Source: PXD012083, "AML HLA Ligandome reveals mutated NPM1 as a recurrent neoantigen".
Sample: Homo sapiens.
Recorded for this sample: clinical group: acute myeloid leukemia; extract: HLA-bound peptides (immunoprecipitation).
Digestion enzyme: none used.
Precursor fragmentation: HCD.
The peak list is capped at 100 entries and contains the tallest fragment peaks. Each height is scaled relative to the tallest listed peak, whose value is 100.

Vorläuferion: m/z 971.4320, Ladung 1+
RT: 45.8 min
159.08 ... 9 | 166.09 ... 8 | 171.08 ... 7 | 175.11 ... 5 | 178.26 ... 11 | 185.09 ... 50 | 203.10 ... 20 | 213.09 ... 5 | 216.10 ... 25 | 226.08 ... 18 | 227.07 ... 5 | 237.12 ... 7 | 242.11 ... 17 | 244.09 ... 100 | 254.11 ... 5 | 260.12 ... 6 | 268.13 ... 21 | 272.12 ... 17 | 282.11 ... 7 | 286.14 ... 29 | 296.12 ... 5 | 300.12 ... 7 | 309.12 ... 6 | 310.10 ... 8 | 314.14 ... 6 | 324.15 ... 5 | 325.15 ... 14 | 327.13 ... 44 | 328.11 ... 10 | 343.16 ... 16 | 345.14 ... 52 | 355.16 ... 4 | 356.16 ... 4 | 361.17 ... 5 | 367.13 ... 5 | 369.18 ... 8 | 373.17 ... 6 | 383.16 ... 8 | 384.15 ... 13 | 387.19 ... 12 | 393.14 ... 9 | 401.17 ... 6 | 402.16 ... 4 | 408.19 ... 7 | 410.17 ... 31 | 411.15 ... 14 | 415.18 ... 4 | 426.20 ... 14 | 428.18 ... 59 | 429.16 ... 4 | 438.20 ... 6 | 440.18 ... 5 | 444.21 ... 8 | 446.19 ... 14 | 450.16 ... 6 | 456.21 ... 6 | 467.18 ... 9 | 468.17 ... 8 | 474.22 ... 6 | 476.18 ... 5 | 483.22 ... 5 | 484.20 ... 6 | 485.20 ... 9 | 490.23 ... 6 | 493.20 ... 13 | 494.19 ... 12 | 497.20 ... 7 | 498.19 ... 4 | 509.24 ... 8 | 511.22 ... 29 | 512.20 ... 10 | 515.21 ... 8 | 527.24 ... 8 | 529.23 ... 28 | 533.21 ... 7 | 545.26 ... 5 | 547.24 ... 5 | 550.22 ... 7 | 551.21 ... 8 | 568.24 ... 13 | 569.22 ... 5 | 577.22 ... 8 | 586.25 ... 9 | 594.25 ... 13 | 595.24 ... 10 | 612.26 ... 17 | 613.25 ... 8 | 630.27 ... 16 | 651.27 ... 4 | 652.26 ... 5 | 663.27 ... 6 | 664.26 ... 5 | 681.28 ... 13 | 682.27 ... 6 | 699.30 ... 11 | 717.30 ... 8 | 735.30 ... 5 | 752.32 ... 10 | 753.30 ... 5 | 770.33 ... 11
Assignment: NETTTTSAF
Match probability: 99%
Modifications: none
Elemental formula: C40H62N10O18
Calculated monoisotopic mass: 970.4244 Da
Mass error: +0.4 ppm
Bonds covered: 7 of 8
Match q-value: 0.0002
Protein's organism: Homo sapiens
Neutral mass: 970.425 Da
Assignments: 166.09 [y1 +F], 237.12 [y2 +A], 324.15 [y3 +S], 244.09 [b2 +NE], 345.14 [b3 +T], 446.19 [b4 +T], 547.24 [b5 +T], 735.30 [b7 +TS], 428.18 [b4-H2O], 429.16 [b4-NH3], 529.23 [b5-H2O], 630.27 [b6-H2O], 717.30 [b7-H2O], 216.10 [a2], 242.11 [internal TSA-H2O], 260.12 [internal TSA], 361.17 [internal TTSA]